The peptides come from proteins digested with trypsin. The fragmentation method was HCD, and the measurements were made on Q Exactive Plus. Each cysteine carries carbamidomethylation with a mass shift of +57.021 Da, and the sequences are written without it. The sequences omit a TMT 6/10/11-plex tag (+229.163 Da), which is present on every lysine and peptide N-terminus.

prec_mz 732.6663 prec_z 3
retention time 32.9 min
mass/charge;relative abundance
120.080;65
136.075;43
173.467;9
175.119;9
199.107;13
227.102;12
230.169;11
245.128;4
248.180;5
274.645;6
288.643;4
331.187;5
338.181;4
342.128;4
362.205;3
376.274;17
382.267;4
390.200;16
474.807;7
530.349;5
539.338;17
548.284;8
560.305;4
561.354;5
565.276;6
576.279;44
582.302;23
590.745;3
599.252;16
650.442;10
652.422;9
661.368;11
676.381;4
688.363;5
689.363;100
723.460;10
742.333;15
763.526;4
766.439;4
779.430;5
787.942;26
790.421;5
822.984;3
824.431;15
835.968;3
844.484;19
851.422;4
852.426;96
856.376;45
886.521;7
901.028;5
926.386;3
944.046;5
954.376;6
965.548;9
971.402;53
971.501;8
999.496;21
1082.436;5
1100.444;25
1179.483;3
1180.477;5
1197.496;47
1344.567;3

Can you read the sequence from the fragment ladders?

Precursor m/z = 732.6663, charge = 3+, neutral mass = 2194.977 Da.

y series from the C-terminal end, starting value H2O + H+ (19.018):
y1 175.119: +156.101 = R
y2 338.181: +163.062 = Y
y4 582.302: +244.121 = a gap (could be F + P, or L/I + M, in either order)
y5 742.333: +160.031 = C(+57.02)
y6 856.376: +114.043 = N
y7 971.402: +115.026 = possibly D
y8 1100.444: +129.042 = E
y9 1197.496: +97.052 = P
y10 1344.567: +147.071 = F
Taking the last y ion from MH+ leaves 851.42 = residues left unassigned

Series: b; read from: N-terminus; start: a proton (1.007):
b1 390.200: +389.193 = C(+57.02) with the terminal +229.16
b2 576.279: +186.079 = W
b3 689.363: +113.084 = L/I
b4 852.426: +163.063 = Y
b5 999.496: +147.070 = F

These steps get as far as CWLYFPE(115.026 Da)NC(244.121 Da)YR, leaving the gaps open. I and L are not distinguished.

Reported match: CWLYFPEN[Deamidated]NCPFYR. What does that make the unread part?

115.026 = N[Deamidated] (calculated 115.027)
244.121 = PF (calculated 244.121)
Calculated mass 2194.981 Da; observed 2194.977 Da.

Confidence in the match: secure, 98%
Annotated peaks: 175.119 [y1] | 338.181 [y2] | 582.302 [y4] | 742.333 [y5] | 856.376 [y6] | 971.402 [y7] | 1100.444 [y8] | 1197.496 [y9] | 599.252 [y9^2] | 1344.567 [y10] | 390.200 [b1] | 576.279 [b2] | 689.363 [b3] | 852.426 [b4] | 999.496 [b5] | 565.276 [y4-NH3] | 954.376 [y7-NH3] | 1082.436 [y8-H2O] | 1179.483 [y9-H2O] | 1180.477 [y9-NH3] | 362.205 [a1] | 548.284 [a2] | 661.368 [a3] | 824.431 [a4] | 971.501 [a5] | 199.107 [int. PE-CO] | 227.102 [int. PE] | 245.128 [int. FP] | 342.128 [int. PEN[Deamidated]] | 120.080 [imm. F] | 136.075 [imm. Y] | 230.169 [tag ion]